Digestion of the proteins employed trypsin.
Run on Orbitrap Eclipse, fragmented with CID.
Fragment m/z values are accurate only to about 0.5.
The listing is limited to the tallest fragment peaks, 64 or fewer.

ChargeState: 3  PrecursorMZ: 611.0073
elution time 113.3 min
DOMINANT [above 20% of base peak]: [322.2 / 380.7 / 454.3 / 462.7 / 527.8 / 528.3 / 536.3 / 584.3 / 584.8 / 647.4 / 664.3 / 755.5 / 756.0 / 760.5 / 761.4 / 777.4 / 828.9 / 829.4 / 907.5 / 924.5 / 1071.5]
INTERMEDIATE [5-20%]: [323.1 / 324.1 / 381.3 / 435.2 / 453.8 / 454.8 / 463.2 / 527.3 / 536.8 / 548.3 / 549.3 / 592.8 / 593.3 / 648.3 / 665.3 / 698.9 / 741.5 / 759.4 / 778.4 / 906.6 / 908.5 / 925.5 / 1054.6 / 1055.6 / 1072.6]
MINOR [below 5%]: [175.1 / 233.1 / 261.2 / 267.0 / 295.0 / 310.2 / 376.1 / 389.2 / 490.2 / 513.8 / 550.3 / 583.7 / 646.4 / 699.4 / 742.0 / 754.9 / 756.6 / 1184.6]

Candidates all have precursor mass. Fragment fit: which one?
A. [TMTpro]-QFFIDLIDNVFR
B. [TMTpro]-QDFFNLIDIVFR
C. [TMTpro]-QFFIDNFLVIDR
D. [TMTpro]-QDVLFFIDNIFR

D, which is [TMTpro]-QDVLFFIDNIFR.

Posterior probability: 99%
Identified fragments:
y1 175.1
y2 322.2
y6++ 389.2
y3 435.2
y7-H2O++ 453.8
y7++ 462.7
b6++ 527.8
y8++ 536.3
b2 548.3
y4 549.3
y4 13C 550.3
b7++ 584.3
y9++ 592.8
y5-H2O 646.4
b3 647.4
b3 13C 648.3
y5 664.3
y5 13C 665.3
b9++ 698.9
b10++ 755.5
y6-H2O 759.4
b4 760.5
b4 13C 761.4
y6 777.4
y6 13C 778.4
b11++ 828.9
y7-H2O 906.6
b5 907.5
b5 13C 908.5
y7 924.5
y7 13C 925.5
b6 1054.6
b6 13C 1055.6
y8 1071.5
y8 13C 1072.6
y9 1184.6